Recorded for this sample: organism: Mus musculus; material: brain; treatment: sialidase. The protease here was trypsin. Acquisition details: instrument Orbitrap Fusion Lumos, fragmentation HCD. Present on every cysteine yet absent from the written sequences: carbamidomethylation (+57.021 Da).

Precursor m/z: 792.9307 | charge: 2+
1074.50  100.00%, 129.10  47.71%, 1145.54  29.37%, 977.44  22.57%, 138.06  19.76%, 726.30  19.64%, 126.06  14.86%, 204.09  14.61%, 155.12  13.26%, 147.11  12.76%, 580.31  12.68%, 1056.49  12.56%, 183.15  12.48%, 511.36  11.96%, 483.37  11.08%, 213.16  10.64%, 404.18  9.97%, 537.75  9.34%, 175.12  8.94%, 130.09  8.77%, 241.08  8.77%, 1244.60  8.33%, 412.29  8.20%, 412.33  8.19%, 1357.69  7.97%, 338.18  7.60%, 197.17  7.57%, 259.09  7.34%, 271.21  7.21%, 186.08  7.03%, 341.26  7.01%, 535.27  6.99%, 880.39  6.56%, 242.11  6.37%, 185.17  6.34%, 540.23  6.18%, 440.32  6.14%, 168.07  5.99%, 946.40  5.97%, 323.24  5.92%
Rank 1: KVLVAPPSEEAN[+0.9840]TTK, probable
Mods: deamidation on N12 | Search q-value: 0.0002 | From protein: Excitatory amino acid transporter 2 (Slc1a2, P43006) | Protein's organism: Mus musculus | Measured neutral mass: 1583.847 Da | Residues the ladder does not order: K1-V2, S8-E10, A11-T14
Annotated peaks: y1 (147.11) | y5 (535.27) | y8 (880.39) | y9 (977.44) | y10 (1074.50) | y10++ (537.75) | y11 (1145.54) | y12 (1244.60) | y13 (1357.69) | b3 (341.26) | b4 (440.32) | b5 (511.36) | y1-H2O (129.10) | y1-NH3 (130.09) | y10-H2O (1056.49) | b3-H2O (323.24) | a4 (412.33) | a5 (483.37) | int(VL-CO) (185.17) | int(VL) (213.16) | int(EE-H2O) (241.08) | int(EE) (259.09) | int(PPSEE) (540.23)